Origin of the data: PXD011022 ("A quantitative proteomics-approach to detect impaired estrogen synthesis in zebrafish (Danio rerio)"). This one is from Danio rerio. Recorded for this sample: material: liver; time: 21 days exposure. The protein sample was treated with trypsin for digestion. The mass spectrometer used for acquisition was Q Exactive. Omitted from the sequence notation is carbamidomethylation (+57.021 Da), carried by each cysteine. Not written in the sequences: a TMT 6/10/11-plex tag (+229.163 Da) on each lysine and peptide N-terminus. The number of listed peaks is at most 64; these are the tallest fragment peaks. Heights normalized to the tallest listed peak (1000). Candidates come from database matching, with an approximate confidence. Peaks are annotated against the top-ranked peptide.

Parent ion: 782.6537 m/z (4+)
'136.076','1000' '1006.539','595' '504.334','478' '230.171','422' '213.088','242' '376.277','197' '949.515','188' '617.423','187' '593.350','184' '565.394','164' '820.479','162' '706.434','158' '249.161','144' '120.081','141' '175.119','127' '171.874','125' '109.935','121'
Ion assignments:
120.081  Imm-F
136.076  Imm-Y
213.088  internal PD
230.171  whole tag
376.277  y(1)
504.334  y(2)
593.350  b(3)
617.423  y(3)
706.434  b(4)
820.479  b(5)
949.515  b(6)
1006.539  b(7)
Ranking:
1. IYSLNEGYAQQFYPDVTEYLQK, probability 90%
PTMs: only the fixed ones | Chemical formula: C140[13C]8H217N29[15N]2O43 | Monoisotopic mass: 3126.5956 Da | Explained intensity: 85% | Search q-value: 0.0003 | From protein: Fructose-1,6-bisphosphatase 1 (fbp1b, Q7T337) | Protein's organism: Danio rerio | Neutral mass: 3126.586 Da | Order not fixed by the main ion series: I1-S3, Y8-Y19